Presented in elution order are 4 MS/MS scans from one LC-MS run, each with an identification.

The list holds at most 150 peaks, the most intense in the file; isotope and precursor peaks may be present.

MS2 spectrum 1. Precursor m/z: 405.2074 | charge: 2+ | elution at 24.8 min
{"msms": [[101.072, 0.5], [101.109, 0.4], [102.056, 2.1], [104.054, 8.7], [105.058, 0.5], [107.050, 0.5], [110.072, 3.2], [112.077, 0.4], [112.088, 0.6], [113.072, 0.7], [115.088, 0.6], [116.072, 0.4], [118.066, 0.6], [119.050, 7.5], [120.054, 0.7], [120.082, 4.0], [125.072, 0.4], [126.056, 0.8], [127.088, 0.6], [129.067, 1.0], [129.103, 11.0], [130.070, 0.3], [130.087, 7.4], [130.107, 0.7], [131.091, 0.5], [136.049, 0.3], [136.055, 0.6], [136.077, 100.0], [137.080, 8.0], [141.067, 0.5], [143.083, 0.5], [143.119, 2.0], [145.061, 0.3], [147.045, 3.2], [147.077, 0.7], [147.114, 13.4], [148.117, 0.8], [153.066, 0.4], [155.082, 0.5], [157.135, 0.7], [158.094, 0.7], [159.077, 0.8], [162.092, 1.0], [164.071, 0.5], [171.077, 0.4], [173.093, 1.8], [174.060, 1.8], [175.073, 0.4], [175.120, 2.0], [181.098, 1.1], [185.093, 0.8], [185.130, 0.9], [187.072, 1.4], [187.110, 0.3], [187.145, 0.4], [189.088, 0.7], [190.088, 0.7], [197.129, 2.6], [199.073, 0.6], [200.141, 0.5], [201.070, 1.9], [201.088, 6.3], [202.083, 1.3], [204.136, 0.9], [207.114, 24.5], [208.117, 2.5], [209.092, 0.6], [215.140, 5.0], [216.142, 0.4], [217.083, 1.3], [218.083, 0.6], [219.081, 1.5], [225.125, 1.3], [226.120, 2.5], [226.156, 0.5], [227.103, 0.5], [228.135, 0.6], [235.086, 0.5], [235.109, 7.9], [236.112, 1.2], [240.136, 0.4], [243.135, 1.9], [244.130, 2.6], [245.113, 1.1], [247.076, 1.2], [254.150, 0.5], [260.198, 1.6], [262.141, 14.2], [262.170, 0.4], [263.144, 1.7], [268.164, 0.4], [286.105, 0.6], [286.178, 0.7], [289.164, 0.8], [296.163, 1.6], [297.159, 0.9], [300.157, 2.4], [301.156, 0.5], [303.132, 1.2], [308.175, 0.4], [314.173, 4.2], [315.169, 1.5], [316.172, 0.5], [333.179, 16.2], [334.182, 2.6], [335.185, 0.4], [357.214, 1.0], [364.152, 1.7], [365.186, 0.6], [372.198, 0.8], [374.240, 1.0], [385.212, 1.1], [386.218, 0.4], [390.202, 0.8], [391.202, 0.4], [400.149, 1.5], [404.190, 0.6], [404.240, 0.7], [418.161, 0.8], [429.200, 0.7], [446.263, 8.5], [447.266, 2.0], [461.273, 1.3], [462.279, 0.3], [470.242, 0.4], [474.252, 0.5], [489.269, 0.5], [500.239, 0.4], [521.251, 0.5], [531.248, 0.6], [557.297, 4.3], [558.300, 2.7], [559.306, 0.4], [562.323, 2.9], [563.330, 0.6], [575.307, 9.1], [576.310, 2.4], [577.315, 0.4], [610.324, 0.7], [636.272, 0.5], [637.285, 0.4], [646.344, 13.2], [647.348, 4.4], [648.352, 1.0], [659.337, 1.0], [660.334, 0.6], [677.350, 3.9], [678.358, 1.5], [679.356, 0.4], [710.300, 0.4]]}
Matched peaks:
101.11 imm. K
102.06 imm. E
129.10 y1-H2O
130.09 y1-NH3
130.11 y1-H2O iso1
131.09 y1-NH3 iso1
136.08 imm. Y
137.08 imm. Y iso1
147.11 y1
148.12 y1 iso1
157.14 int(IA-CO)
159.08 int(AD-CO)
173.09 int(AE-CO)
185.13 int(IA)
187.07 int(AD)
201.09 int(AE)
207.11 a2
208.12 a2 iso1
215.14 int(EI-CO)
216.14 int(EI-CO) iso1
225.13 int(EI-H2O)
235.11 b2
236.11 b2 iso1
243.14 int(EI)
244.13 y2-H2O
245.11 y2-NH3
262.14 y2
263.14 y2 iso1
296.16 int(AEI-H2O)
300.16 int(IAD)
314.17 int(AEI)
315.17 y3-H2O
316.17 y3-H2O iso1
333.18 y3
334.18 y3 iso1
335.19 y3 iso2
364.15 b3
385.21 int(AEIA)
386.22 int(AEIA) iso1
429.20 int(EIAD)
446.26 y4
447.27 y4 iso1
557.30 y5-H2O
558.30 y5-H2O iso1
559.31 y5-H2O iso2
575.31 y5
576.31 y5 iso1
577.32 y5 iso2
646.34 y6
647.35 y6 iso1
648.35 y6 iso2
Candidates:
#1 YAEIADK - confident
Molecular formula: C36H56N8O13
Share of listed intensity explained: 74%
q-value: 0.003
Specificity: one end was not made by the enzyme

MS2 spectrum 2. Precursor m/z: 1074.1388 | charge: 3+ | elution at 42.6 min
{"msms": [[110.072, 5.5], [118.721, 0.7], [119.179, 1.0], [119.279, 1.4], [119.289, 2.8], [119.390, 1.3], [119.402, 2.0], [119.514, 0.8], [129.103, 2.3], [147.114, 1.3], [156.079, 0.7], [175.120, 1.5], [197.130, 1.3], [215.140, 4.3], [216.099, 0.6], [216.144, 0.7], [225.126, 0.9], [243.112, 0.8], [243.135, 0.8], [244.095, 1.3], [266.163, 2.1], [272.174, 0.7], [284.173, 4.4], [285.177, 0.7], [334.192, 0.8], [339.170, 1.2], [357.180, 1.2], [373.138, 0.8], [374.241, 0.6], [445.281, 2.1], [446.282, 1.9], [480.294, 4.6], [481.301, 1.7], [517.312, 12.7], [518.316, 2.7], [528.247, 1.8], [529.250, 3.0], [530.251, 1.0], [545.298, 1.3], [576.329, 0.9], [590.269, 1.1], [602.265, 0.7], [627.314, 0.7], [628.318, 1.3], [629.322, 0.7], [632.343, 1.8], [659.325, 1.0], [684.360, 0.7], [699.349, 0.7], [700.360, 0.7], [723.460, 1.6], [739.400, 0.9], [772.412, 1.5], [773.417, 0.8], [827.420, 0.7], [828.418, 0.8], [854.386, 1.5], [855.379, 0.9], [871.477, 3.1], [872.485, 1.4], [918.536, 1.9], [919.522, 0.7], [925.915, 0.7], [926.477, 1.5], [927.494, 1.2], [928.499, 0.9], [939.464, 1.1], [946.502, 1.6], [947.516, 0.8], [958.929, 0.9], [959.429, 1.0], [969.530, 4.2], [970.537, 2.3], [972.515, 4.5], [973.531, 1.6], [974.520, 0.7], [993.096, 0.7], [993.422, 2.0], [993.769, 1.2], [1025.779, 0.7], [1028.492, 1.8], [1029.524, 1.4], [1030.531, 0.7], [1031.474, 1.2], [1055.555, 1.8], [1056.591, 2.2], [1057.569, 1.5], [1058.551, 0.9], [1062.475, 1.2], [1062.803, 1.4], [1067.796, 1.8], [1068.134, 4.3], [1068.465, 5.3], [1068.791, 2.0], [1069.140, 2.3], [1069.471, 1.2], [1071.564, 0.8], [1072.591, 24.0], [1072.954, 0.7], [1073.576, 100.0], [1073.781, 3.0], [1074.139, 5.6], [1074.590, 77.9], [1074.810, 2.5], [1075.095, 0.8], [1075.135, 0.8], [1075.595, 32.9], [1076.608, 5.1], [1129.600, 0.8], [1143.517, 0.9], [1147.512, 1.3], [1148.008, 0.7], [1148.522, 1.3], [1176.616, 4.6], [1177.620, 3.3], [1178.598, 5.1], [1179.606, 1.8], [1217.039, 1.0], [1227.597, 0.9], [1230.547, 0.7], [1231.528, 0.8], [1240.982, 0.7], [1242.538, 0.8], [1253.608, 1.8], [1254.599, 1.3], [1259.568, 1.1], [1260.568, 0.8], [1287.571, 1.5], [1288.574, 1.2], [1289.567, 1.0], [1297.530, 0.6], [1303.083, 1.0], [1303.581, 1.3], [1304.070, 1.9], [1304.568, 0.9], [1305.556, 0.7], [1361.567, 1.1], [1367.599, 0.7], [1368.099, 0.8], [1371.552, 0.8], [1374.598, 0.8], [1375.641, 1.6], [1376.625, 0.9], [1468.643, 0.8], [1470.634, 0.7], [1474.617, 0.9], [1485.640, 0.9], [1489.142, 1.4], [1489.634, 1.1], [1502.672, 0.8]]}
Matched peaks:
110.07 imm. H
129.10 y1-H2O
147.11 y1
215.14 a2
216.14 a2 iso1
225.13 b2-H2O
243.14 b2
266.16 y2-H2O
284.17 y2
285.18 y2 iso1
334.19 int(PVH)
339.17 b3-H2O
357.18 b3
373.14 int(NEE)
480.29 y4
481.30 y4 iso1
739.40 y6
958.93 y18^2
959.43 y18^2 iso1
993.10 y27^3
993.42 y27^3 iso1
1028.49 y9
1067.80 prec-H2O^3
1068.13 prec-NH3^3
1068.47 prec-NH3^3 iso1
1068.79 prec-NH3^3 iso2
1143.52 y10
1147.51 y21^2
1148.01 y21^2 iso1
1230.55 y11
1259.57 y23^2
1287.57 y12
1288.57 y12 iso1
1289.57 y12 iso2
1303.08 y24^2
1303.58 y24^2 iso1
1361.57 b25-H2O^2
1367.60 y25^2
1368.10 y25^2 iso1
1374.60 y13
1474.62 b13
1485.64 y14-NH3
1489.14 y27^2
1489.63 y27^2 iso1
1502.67 y14
Candidates:
#1 EINEESSHFTEGNKDQSGSDSSDQMPVHK as its M+1 isotope - confident
Molecular formula: C130H199N39O55S
Share of listed intensity explained: 16%
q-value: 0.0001

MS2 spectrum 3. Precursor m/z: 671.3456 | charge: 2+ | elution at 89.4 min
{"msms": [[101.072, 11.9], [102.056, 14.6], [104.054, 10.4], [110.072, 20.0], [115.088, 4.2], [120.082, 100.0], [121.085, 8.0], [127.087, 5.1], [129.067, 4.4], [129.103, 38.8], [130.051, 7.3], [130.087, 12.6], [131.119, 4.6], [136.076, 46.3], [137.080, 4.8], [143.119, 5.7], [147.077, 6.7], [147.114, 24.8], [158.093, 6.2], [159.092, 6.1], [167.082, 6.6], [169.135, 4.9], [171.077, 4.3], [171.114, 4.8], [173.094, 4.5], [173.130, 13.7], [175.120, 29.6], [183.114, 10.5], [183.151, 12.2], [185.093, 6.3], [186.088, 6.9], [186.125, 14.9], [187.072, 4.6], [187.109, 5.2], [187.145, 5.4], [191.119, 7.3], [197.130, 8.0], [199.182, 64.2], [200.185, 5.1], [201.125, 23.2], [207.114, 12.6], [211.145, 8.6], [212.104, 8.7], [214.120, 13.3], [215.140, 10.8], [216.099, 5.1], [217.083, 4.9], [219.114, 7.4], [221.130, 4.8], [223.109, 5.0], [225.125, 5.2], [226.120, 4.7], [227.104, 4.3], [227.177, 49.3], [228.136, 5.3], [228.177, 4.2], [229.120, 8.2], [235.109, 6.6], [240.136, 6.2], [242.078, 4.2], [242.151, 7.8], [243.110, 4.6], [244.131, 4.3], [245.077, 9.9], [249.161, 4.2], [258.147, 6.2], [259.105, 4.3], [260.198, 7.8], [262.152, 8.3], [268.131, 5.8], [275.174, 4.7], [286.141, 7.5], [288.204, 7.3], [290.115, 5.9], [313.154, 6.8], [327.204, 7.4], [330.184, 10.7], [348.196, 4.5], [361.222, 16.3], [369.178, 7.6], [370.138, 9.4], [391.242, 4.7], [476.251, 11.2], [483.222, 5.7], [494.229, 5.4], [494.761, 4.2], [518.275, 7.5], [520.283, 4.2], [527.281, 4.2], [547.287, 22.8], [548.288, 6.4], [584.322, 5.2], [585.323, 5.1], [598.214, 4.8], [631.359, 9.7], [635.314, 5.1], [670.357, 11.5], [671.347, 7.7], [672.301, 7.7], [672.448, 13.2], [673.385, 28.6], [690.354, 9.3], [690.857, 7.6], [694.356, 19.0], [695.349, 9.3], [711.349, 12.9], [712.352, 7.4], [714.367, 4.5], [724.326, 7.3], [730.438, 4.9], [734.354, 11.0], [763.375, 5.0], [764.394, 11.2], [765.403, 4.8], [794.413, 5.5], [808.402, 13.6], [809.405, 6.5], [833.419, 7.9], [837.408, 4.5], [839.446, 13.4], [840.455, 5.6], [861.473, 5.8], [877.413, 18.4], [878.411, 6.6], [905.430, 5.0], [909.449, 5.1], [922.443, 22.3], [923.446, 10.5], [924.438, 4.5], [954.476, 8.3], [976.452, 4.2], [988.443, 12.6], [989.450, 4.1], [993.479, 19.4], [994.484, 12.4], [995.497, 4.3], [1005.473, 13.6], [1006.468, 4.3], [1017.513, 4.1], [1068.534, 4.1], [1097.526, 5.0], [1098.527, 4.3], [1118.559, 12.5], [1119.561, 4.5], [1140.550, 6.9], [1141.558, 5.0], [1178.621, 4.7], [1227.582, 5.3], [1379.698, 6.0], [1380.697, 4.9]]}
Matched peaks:
120.08 imm. F
121.09 imm. F iso1
158.09 y1-NH3
173.13 a2
175.12 y1
183.11 b2-H2O
201.13 b2
262.15 y2
286.14 int(ADV)
330.18 b3-H2O
348.20 b3
361.22 y3
476.25 y4
547.29 y5
548.29 y5 iso1
694.36 y6
808.40 y7
809.41 y7 iso1
922.44 y8
923.45 y8 iso1
976.45 y9-NH3
993.48 y9
994.48 y9 iso1
995.50 y9 iso2
1140.55 y10
1141.56 y10 iso1
1227.58 y11
Candidates:
#1 LSFANNFADVSR as its M+1 isotope - probable
Molecular formula: C59H89N17O19
Share of listed intensity explained: 27%
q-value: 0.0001

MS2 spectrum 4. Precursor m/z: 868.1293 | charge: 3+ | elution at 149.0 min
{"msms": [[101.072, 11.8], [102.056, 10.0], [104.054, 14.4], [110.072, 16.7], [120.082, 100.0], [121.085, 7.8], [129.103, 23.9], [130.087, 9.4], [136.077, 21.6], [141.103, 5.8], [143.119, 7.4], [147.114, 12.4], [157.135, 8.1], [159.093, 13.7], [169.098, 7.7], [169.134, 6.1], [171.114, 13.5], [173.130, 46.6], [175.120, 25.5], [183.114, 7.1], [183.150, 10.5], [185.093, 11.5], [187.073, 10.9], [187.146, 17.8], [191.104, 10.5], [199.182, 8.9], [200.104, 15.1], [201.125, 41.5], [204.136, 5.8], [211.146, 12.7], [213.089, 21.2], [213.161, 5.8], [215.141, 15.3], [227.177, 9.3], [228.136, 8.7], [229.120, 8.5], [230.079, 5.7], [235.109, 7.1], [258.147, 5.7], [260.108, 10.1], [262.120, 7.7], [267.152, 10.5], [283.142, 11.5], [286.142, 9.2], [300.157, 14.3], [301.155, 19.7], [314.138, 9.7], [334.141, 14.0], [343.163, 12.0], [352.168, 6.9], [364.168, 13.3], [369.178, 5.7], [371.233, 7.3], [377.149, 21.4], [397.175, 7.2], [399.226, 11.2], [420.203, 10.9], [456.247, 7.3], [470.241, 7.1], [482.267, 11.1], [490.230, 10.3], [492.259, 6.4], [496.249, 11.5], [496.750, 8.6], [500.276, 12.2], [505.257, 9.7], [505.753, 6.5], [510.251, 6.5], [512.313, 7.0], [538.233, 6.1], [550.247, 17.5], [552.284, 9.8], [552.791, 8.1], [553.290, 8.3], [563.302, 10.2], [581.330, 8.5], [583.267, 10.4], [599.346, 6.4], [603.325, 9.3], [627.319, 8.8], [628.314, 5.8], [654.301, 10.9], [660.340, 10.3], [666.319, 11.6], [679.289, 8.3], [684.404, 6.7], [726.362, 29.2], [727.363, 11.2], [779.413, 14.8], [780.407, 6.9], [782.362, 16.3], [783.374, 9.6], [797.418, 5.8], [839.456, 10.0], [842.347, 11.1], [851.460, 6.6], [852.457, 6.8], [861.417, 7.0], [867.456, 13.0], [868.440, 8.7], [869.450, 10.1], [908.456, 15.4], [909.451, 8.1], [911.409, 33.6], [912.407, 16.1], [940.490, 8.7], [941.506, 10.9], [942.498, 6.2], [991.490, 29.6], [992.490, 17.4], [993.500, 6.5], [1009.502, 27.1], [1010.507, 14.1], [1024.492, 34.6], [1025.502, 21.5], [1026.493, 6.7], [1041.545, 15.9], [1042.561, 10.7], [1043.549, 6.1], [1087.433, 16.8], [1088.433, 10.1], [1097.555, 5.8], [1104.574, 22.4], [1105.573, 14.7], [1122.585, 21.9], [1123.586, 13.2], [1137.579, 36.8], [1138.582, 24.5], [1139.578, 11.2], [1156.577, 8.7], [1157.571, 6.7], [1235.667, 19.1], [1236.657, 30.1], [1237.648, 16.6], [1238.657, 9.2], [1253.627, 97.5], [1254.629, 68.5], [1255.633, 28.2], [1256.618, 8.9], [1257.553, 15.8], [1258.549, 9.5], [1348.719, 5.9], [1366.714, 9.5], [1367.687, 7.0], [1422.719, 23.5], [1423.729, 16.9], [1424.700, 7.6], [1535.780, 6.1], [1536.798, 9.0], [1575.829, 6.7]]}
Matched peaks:
102.06 imm. E
104.05 imm. M
110.07 imm. H
136.08 imm. Y
175.12 y1
187.15 a2
215.14 b2
314.14 int(PDT)
492.26 y4
496.25 b9-H2O^2
496.75 b9-H2O^2 iso1
505.26 b9^2
505.75 b9^2 iso1
552.28 b5
553.29 b5 iso1
563.30 y5
627.32 y11^2
666.32 b6
726.36 y6
727.36 y6 iso1
779.41 b7
839.46 y7
908.46 b8
940.49 y8
991.49 b9-H2O
992.49 b9-H2O iso1
993.50 b9-H2O iso2
1009.50 b9
1010.51 b9 iso1
1041.55 y9
1104.57 b10-H2O
1105.57 b10-H2O iso1
1122.59 b10
1123.59 b10 iso1
1156.58 y10
1157.57 y10 iso1
1235.67 b11
1253.63 y11
1254.63 y11 iso1
1255.63 y11 iso2
1348.72 y12-H2O
1366.71 y12
Candidates:
#1 TLAEHNIETILIPDTTIYAVMSR as its M+1 isotope - confident
Molecular formula: C115H189N29O37S
Share of listed intensity explained: 35%
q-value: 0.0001

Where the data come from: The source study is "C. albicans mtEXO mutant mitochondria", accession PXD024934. Taxonomy: Candida albicans. The protein sample was treated with trypsin for digestion. Data were collected with HCD fragmentation on LTQ Orbitrap Elite.